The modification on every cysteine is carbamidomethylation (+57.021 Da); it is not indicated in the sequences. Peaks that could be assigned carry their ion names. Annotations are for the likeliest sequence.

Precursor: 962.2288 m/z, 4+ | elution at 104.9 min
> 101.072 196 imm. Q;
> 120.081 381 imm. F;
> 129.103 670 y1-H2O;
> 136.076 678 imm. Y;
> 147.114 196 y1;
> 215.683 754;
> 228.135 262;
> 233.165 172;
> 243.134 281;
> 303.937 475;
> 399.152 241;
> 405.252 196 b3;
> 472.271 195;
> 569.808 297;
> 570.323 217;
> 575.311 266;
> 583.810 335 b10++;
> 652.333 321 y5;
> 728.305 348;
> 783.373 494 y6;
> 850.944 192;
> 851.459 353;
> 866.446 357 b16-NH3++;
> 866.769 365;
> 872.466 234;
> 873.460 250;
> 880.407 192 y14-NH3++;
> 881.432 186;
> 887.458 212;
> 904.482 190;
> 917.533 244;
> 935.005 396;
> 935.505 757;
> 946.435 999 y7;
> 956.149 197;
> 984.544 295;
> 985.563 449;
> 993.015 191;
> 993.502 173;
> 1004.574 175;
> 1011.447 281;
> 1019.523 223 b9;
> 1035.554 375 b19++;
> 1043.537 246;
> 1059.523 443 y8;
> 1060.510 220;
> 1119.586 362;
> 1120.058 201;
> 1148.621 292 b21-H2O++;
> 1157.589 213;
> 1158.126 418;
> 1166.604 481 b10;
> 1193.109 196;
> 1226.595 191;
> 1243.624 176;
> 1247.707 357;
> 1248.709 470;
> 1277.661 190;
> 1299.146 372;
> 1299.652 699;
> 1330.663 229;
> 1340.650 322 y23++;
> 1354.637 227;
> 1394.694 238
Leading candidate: KYLKPSGNMFPTIGDVHLAPFTDEQLYMEQFTK
Posterior probability: 0.90
Theoretical neutral mass: 3844.8845 Da | Explained intensity: 34% | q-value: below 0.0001 | Protein's organism: Mus musculus

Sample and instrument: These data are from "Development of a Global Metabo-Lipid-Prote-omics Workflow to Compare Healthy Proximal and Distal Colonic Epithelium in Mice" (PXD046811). Organism(s): Mus musculus. The protease here was trypsin. Acquired on Q Exactive HF-X with HCD.